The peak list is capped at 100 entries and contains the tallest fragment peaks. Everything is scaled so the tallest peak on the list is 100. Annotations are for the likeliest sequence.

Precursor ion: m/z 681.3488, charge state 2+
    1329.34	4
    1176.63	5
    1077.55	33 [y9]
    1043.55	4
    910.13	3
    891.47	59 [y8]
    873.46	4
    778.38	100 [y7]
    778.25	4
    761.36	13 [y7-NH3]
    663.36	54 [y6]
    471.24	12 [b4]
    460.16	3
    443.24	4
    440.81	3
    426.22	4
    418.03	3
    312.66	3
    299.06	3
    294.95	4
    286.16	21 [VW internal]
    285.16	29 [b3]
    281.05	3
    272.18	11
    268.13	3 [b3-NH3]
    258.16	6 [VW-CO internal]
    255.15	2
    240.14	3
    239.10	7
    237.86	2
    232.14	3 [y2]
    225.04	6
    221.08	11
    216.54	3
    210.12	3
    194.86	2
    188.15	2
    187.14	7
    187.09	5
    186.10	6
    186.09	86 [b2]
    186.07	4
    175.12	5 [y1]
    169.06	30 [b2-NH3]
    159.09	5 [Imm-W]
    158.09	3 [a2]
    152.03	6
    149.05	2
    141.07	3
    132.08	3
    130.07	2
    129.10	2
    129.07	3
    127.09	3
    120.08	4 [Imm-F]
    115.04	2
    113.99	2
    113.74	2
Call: GQVWIN[Deamidated]GFNLGR
Conf.: 90%
Close rivals: none in contention
Error: -4.2 ppm
Matched intensity: 75%
Cleavages seen: 7 of 11
Measured neutral mass: 1360.683 Da
Order taken from the database: G1-Q2, G7-L10

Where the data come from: Species sampled: Homo sapiens. Protease: trypsin. Acquired with HCD fragmentation.